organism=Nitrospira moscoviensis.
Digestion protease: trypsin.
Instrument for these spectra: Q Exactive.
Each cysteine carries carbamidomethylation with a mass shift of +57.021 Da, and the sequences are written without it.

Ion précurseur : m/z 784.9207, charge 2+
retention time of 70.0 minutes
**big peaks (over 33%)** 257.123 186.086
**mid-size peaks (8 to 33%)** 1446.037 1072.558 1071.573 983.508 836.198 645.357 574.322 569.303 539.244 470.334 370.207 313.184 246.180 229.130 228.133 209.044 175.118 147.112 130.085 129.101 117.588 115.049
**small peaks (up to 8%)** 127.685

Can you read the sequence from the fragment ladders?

Precursor record: m/z 784.9207 | charge 2+ | neutral mass 1567.827 Da.

y ladder, read from the C-terminal end, beginning with water plus a proton (19.018):
y1 147.112: +128.094 = K
y2 246.180: +99.068 = V
y 574.322: +328.142 = a gap that this step does not resolve
y 645.357: +71.035 = A
y 1071.573: +426.216 = a gap that this step does not resolve
Delta mass, final y ion to intact peptide (MH+): 497.26 = a gap that this step does not resolve

The b ladder begins at 1.007 (a proton) and is read from the N-terminus:
b 115.049: +114.042 = tentatively N, or G + G
b 186.086: +71.037 = A
b 257.123: +71.037 = A
b 370.207: +113.084 = L/I
b 569.303: +199.096 = a gap that fits A + Q (order open)

Across the two ladders, b 370.207 to the complement of y 1071.573: 128.06 = Q
Across the two ladders, b 569.303 to the complement of y 1071.573: 71.03 = A
Across the two ladders, b 569.303 to the complement of y 645.357: 355.18 = a gap that this step does not resolve

Together the steps give [114.042 Da]AALQA[355.18 Da]A[328.142 Da]VK, with each open stretch written as its mass. L = Leu or Ile.

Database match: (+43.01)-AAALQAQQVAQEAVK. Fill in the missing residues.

114.042 Da is (+43.01)-A, whose residues add up to 114.043.
355.18 Da is QQV, whose residues add up to 355.186.
328.142 Da is QEA, whose residues add up to 328.138.
Its calculated mass is 1567.832 Da, and the precursor gives 1567.827.

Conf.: 0.90
Peaks accounted for: 147.112 -> y(1), 246.180 -> y(2), 574.322 -> y(5), 645.357 -> y(6), 1071.573 -> y(10), 115.049 -> b(1), 186.086 -> b(2), 257.123 -> b(3), 370.207 -> b(4), 569.303 -> b(6), 129.101 -> y(1)-H2O, 130.085 -> y(1)-NH3, 983.508 -> y(9)-NH3, 229.130 -> a(3), 228.133 -> int(QV), 313.184 -> int(ALQ)